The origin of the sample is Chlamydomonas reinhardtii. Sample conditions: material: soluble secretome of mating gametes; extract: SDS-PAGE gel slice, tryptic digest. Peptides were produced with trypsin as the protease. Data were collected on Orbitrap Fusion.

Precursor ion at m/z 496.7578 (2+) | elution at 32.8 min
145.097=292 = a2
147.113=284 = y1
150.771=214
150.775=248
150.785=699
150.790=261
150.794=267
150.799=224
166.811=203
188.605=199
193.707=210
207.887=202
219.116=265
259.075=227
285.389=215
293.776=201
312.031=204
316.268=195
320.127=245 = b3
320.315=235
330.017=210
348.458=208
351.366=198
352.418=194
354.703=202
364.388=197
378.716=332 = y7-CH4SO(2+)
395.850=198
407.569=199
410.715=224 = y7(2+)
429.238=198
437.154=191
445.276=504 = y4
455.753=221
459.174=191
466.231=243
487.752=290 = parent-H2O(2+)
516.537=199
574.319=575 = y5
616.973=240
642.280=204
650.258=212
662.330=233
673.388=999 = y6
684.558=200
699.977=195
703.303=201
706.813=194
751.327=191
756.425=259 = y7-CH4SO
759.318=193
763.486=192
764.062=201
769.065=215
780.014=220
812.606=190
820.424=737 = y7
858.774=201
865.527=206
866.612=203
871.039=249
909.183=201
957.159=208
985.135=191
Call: ATM(ox)VEANLK, probability 99%
PTMs: oxidation on M3; Chemical formula: C41H73N11O15S; Theoretical neutral mass: 991.5008 Da; Intensity explained: 29%; Bonds covered: 5 of 8; Protein match: Uncharacterized protein (CHLRE_17g721700v5, A8J6G0); Precursor neutral mass: 991.501 Da